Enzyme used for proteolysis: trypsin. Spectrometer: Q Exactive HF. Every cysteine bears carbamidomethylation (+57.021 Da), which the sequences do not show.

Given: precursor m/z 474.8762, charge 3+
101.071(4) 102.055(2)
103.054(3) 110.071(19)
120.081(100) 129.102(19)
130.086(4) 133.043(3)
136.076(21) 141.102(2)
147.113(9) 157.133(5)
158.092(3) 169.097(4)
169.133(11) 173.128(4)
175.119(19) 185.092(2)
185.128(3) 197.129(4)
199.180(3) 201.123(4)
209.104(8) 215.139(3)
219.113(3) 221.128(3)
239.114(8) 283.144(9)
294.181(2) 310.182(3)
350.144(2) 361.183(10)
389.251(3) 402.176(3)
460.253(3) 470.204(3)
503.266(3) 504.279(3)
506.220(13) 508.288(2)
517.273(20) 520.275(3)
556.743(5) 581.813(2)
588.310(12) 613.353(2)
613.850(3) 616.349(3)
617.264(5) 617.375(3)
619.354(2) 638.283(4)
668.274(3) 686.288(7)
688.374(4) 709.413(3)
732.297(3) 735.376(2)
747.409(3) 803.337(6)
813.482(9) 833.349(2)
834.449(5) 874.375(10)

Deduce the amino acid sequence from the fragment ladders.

Given a precursor m/z of 474.8762 and a charge of 3+, the neutral mass equals 1421.607 Da.

y ladder, starting at 19.018 for water plus a proton, read from the C-terminus:
y1 147.113: +128.095 = K
y2 310.182: +163.069 = Y
y3 470.204: +160.022 = C(+57.02)
y4 617.264: +147.060 = F
y5 732.297: +115.033 = D
y6 803.337: +71.040 = A
y7 874.375: +71.038 = A
Beyond the last y ion, up to the whole peptide (MH+): 548.24 = residues left unassigned

Reading, N- to C-terminus: (548.24 Da)AADFCYK (unresolved stretches are given as masses).

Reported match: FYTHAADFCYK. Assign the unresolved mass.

Gap 548.24 -> FYTH (548.238)
Whole peptide: calculated 1421.607 Da, measured 1421.607.

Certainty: 99%
Peak annotations:
- 147.11: y(1)
- 310.18: y(2)
- 470.20: y(3)
- 617.26: y(4)
- 732.30: y(5)
- 803.34: y(6)
- 402.18: y(6) 2+
- 874.38: y(7)
- 506.22: y(8) 2+
- 556.74: y(9) 2+
- 638.28: y(10) 2+
- 129.10: y(1)-H2O
- 130.09: y(1)-NH3
- 283.14: a(2)
- 209.10: int(HA)
- 239.11: int(TH)
- 110.07: imm. H
- 120.08: imm. F
- 133.04: imm. C(cam)
- 136.08: imm. Y